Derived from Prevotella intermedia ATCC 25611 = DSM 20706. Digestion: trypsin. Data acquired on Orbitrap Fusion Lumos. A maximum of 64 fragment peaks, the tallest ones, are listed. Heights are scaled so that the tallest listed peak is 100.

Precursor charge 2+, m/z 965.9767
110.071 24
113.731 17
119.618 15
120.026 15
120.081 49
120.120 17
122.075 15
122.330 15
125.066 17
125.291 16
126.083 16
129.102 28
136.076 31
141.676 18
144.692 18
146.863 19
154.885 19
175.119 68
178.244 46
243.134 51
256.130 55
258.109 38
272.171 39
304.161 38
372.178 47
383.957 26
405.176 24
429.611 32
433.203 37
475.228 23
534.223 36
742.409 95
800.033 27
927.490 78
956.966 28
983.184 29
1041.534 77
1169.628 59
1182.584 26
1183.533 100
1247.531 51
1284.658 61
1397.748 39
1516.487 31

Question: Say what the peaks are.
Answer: 120.081 -> immonium F, 175.119 -> y1, 243.134 -> internal EL, 258.109 -> b3, 304.161 -> y2, 405.176 -> b4, 433.203 -> y3, 534.223 -> b5, 742.409 -> y6, 927.490 -> y8, 956.966 -> precursor-H2O++, 1041.534 -> y9, 1169.628 -> y10, 1284.658 -> y11, 1397.748 -> y12

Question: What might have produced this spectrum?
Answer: AGEFELDKNGQPIVEER
Posterior probability: 99%

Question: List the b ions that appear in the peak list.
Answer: b3, b4 and b5.

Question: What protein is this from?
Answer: SusC/RagA family protein (CTM46_02920, A0A2D3LIW4), residues 886 to 902; it is shared, with other genes numbering 6.

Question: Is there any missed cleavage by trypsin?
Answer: Yes, 1: after K8.